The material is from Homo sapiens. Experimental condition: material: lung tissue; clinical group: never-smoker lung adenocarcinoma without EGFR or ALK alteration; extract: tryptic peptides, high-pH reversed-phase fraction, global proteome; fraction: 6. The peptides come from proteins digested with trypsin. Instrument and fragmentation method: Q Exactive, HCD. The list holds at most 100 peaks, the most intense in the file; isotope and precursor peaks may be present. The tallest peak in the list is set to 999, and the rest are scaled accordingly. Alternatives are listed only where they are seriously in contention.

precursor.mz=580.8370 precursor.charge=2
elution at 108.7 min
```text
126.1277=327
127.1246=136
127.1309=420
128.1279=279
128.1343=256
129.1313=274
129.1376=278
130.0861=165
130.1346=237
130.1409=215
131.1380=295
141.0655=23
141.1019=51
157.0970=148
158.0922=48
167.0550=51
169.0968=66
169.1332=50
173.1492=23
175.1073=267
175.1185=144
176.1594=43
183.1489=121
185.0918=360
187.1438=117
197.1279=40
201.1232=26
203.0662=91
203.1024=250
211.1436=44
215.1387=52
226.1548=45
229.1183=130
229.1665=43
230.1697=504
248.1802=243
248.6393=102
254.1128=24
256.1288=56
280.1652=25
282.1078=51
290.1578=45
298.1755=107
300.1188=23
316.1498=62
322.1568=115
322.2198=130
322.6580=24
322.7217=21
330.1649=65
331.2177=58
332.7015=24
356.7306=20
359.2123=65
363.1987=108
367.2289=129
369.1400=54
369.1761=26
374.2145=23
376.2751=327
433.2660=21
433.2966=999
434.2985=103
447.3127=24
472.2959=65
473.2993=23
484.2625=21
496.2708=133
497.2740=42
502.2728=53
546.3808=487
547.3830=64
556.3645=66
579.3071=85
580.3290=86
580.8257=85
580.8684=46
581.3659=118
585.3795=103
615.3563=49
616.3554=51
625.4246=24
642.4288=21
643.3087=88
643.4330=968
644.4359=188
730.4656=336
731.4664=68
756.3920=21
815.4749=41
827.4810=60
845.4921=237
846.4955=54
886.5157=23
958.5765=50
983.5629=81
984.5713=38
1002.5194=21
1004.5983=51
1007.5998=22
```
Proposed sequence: TTLDSPLGK[TMT6plex]
P(correct): 99%
Competing matches: none
PTMs: a TMT 6/10/11-plex tag on K9; Molecular formula: C48[13C]4H90N11[15N]O17; Monoisotopic mass: 1159.6651 Da; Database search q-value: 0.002; Protein match: Methylated-DNA--protein-cysteine methyltransferase (MGMT, P16455); Residues: 10-18; Measured neutral mass: 1159.659 Da
Fragment annotation:
376.2751 y1
433.2966 y2
546.3808 y3
643.4330 y4
322.2198 y4++
730.4656 y5
845.4921 y6
958.5765 y7
203.1024 b2
625.4246 y4-H2O
356.7306 y5-H2O++
827.4810 y6-H2O
185.0918 b2-H2O
298.1755 b3-H2O
175.1073 a2
183.1489 internal PL-CO
187.1438 internal TL-CO
197.1279 internal TL-H2O
201.1232 internal LD-CO
203.0662 internal DS
211.1436 internal PL
215.1387 internal TL
229.1183 internal LD
282.1078 internal DSP-H2O
300.1188 internal DSP
316.1498 internal LDS
330.1649 internal TLD
230.1697 cleaved tag
126.1277 reporter
127.1246 reporter
127.1309 reporter
128.1279 reporter
128.1343 reporter
129.1313 reporter
129.1376 reporter
130.1346 reporter
130.1409 reporter
131.1380 reporter
322.7217 y4++ isotope
434.2985 y2 isotope
547.3830 y3 isotope
644.4359 y4 isotope
731.4664 y5 isotope
846.4955 y6 isotope